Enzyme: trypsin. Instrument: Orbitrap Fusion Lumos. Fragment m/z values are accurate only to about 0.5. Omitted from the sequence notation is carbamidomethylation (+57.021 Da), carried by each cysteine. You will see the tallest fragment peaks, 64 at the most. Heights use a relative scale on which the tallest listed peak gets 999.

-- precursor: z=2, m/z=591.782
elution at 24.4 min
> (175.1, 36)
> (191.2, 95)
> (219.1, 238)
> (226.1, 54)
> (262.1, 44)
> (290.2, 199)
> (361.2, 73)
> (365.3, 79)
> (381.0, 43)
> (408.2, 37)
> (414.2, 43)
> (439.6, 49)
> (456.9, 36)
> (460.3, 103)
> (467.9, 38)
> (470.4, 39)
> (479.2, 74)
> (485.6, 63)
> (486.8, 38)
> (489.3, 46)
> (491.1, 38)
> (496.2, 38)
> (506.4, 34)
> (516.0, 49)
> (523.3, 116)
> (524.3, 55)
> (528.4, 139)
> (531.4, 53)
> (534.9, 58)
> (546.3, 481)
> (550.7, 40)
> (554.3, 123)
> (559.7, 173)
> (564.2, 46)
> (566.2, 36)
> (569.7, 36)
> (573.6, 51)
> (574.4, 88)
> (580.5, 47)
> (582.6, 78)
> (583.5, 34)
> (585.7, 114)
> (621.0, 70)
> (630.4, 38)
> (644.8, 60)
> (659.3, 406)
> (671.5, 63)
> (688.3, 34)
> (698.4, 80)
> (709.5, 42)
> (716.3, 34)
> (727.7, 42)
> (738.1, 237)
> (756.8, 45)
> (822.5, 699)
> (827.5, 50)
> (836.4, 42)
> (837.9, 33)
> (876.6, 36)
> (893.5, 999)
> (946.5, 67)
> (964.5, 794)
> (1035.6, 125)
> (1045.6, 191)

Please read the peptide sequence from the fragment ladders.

With m/z 591.782 and charge 2+, the precursor has a neutral mass of 1181.549 Da.

y series, read from the C-terminus, starting from water plus a proton (19.018):
y1 175.1: +156.1 = R
y 489.3: +314.2 = maybe K/Q + W; order not shown
y 546.3: +57.0 = G
y 659.3: +113.0 = L/I
y 822.5: +163.2 = Y
y 893.5: +71.0 = A
y 964.5: +71.0 = A
y 1035.6: +71.1 = A
MH+ - last y ion: 147.0 = tentatively F, or M(+15.99)

b series, N-terminal end first, starting from the mass of a proton (1.007):
b2 219.1: +218.1 = maybe A + F, or A + M(+15.99), or M + S; order not shown
b3 290.2: +71.1 = A
b4 361.2: +71.0 = A
b5 524.3: +163.1 = Y

What the steps support is [147.0 Da]AAAYLG[314.2 Da]R; they leave the rest open. Read L as L or I.

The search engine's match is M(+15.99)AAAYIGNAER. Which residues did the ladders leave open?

The gap of 147.0 is M(+15.99), calculated 147.035.
The gap of 314.2 is NAE, calculated 314.123.
Total: 1181.550 Da calculated, 1181.549 Da from the precursor.

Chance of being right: 0.99
Fragment assignments:
* 175.1 = y1
* 191.2 = a2
* 219.1 = b2
* 262.1 = a3
* 290.2 = b3
* 361.2 = b4
* 489.3 = y4
* 524.3 = b5
* 546.3 = y5
* 659.3 = y6
* 822.5 = y7
* 876.6 = y8-NH3
* 893.5 = y8
* 946.5 = y9-H2O
* 964.5 = y9
* 1035.6 = y10